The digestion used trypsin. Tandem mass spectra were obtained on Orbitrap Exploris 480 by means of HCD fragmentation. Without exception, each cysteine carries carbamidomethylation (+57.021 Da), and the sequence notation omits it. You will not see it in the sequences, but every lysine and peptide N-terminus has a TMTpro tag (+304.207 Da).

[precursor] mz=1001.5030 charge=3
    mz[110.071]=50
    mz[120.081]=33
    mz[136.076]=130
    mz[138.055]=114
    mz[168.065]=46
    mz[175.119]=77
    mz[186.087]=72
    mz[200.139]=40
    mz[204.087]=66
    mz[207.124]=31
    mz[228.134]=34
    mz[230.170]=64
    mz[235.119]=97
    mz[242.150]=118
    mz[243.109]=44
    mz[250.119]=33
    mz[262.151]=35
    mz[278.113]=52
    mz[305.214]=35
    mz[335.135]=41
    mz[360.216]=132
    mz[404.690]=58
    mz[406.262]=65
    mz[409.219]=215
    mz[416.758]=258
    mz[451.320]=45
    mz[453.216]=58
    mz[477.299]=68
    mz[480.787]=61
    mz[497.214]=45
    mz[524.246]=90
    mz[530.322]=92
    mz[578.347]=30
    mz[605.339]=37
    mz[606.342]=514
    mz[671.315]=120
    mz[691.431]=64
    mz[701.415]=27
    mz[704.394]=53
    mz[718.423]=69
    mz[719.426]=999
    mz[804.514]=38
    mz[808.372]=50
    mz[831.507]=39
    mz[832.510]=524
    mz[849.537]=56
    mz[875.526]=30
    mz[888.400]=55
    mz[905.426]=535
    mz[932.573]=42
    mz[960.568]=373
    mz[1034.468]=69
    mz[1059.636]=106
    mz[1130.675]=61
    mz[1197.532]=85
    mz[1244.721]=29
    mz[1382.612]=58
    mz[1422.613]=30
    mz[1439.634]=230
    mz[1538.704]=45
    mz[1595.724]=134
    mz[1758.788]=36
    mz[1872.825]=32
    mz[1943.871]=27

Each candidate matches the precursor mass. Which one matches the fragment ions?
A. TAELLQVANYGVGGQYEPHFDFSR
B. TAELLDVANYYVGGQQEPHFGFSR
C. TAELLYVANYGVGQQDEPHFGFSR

The answer is A.

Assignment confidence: 99%
Annotated peaks:
b4: 719.426
y7: 905.426
b5: 832.510
b3: 606.342
b6: 960.568
y12: 1439.634
y3: 409.219
y14: 1595.724
immonium Y: 136.076
y5: 671.315
int. LQ: 242.150
b7: 1059.636
int. PH: 235.119
y4: 524.246
y9: 1197.532
y1: 175.119
int. AN: 186.087
y8: 1034.468
b2: 477.299
b1: 406.262
a4: 691.431
b8: 1130.675
y7^2: 453.216
y6^2: 404.690
y11: 1382.612
y7-17: 888.400
int. NY: 278.113
immonium H: 110.071
y6: 808.372
y13: 1538.704
int. PHFD: 497.214
int. GGQ: 243.109
a6: 932.573
int. NYG: 335.135
int. QV-28: 200.139
a5: 804.514
y15: 1758.788
whole tag: 305.214
y2: 262.151
int. QV: 228.134
int. NY-28: 250.119
immonium F: 120.081
y16: 1872.825
int. PH-28: 207.124
y12-17: 1422.613
a3: 578.347
b9: 1244.721
b4-18: 701.415
y17: 1943.871